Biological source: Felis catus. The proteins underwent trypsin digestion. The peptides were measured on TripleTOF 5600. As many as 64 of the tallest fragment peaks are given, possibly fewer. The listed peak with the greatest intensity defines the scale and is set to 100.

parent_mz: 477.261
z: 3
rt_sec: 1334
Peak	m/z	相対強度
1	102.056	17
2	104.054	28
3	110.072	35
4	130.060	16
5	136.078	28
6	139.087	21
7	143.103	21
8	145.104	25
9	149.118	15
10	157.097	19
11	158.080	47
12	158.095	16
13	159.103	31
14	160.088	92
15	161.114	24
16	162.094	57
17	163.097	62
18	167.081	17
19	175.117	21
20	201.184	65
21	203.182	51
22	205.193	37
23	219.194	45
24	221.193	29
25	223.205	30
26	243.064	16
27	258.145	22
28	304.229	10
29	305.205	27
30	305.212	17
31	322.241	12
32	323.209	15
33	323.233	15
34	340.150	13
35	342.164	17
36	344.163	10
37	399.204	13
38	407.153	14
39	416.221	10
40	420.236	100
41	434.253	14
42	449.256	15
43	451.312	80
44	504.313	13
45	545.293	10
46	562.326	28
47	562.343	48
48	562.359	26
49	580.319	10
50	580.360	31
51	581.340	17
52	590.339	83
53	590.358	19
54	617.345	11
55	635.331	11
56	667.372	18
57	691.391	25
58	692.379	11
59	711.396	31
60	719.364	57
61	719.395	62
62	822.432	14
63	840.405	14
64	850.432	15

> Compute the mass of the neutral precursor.
Neutral mass = 3 × (m/z − 1.00728) = 1428.761 Da.

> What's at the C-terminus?
The residue is lysine (K).

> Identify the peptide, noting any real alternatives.
(+304.21)-DGLEMEK(+304.21)
Estimated confidence: 98%
Other possibilities: none found

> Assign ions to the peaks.
451.31 = y1 | 580.36 = y2 | 711.40 = y3 | 420.24 = b1 | 590.34 = b3 | 719.40 = b4 | 850.43 = b5 | 822.43 = y4-18 | 449.26 = a2 | 562.34 = a3 | 691.39 = a4 | 104.05 = imm M | 305.21 = whole tag

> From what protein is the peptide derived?
Translationally-controlled tumor protein (TPT1, A0ABI7ZQR2), residues 165 to 171; number of other genes with the same peptide: 1.

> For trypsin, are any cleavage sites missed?
No missed sites.

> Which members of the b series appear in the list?
b1, b3, b4 and b5.